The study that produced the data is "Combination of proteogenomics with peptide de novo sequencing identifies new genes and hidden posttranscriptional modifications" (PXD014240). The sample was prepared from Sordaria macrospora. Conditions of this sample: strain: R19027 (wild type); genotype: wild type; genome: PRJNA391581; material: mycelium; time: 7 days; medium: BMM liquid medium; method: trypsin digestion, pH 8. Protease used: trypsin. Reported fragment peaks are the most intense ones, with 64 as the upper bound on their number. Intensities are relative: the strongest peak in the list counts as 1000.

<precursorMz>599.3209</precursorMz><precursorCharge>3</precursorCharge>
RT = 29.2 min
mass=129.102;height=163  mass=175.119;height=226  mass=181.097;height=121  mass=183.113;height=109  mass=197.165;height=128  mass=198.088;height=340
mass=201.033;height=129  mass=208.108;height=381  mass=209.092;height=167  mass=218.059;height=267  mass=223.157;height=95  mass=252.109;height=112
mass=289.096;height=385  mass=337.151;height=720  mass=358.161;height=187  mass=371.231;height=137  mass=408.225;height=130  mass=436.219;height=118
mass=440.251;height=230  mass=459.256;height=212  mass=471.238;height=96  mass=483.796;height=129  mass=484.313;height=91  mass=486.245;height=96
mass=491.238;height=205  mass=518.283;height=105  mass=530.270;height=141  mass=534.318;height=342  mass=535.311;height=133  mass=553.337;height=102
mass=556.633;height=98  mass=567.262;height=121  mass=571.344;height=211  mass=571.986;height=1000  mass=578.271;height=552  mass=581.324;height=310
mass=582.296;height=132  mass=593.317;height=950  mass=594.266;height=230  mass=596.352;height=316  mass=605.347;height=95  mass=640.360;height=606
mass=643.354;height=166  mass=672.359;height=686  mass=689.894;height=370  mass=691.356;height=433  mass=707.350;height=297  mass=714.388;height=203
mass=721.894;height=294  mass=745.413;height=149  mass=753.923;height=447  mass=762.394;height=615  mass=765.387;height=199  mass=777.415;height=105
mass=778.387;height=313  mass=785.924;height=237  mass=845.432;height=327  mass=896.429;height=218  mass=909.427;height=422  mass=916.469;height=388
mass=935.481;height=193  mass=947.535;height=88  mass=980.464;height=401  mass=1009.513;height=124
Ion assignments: y1 +R at 175.119, y5 at 596.352, y8^2 +TIR at 483.796, y9^2 +T at 534.318, y11^2 +M(ox)E at 672.359, y12^2 +V at 721.894, y13^2 +Q at 785.924, y14^3 +P at 556.633, y11-CH4SO^2 at 640.360, y12-CH4SO^2 at 689.894, y13-CH4SO^2 at 753.923, y13-NH3^2 at 777.415, b2-H2O at 208.108, b2-NH3 at 209.092, b3-NH3 at 337.151, b4-NH3 at 436.219, prec-H2O^3 at 593.317
Putative peptide: QPQVM(ox)ETTIRPPVQR - confident
Formula: C76H130N24O24S; Monoisotopic mass: 1794.9411 Da; Matched intensity: 36%; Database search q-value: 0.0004; Order not shown by the fragments: M5-E6, T8-R10, P11-Q14
Further peaks fit a co-eluting peptide: GC(cam)AM(ox)ALSGMGAR [z=2] - b2 at 218.059, b3 at 289.096, y5 at 491.238, y6 at 578.271, y7 at 691.356, y8 at 762.394, y9 at 909.427, y10 at 980.464